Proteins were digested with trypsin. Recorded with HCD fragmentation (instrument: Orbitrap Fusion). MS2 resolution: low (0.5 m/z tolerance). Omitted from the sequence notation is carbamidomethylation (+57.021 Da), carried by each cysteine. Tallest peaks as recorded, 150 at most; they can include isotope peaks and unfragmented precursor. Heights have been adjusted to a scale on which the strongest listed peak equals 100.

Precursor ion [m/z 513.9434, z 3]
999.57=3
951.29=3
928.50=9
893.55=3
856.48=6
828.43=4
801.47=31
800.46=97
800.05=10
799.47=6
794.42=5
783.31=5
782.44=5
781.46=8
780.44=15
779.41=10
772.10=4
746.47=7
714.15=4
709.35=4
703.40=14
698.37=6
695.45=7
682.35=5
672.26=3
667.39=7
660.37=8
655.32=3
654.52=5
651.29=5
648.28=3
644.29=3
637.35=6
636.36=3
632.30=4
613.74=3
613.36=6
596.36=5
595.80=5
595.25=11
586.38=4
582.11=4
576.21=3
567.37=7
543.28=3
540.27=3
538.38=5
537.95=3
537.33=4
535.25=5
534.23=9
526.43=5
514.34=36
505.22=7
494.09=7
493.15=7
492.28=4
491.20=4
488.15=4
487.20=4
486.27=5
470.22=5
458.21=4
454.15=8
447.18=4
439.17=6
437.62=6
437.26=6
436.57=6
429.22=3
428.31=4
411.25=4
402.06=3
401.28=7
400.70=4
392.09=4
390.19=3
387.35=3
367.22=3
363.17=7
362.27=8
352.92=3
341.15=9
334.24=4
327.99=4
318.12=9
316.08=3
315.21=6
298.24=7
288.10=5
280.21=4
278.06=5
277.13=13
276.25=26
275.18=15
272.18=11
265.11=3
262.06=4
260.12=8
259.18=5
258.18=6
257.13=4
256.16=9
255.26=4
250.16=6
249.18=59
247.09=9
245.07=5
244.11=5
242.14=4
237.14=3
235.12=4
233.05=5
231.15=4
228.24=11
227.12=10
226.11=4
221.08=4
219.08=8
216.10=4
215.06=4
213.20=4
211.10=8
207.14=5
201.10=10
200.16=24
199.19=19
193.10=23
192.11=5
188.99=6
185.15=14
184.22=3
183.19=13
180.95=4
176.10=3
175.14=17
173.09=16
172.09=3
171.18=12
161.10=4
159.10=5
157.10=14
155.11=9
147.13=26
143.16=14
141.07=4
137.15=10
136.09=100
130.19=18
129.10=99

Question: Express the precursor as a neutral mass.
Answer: The value is 1538.808 Da, the product of (m/z − 1.00728) and 3.

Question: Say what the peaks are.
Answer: 147.13 (y1), 275.18 (y2), 247.09 (y4++), 703.40 (y6), 800.46 (y7), 928.50 (y8), 129.10 (y1-H2O), 249.18 (a2), 136.09 (Y immonium), 801.47 (y7 iso1)

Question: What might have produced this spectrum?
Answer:
1) LYTSFKPPLMSQK - very high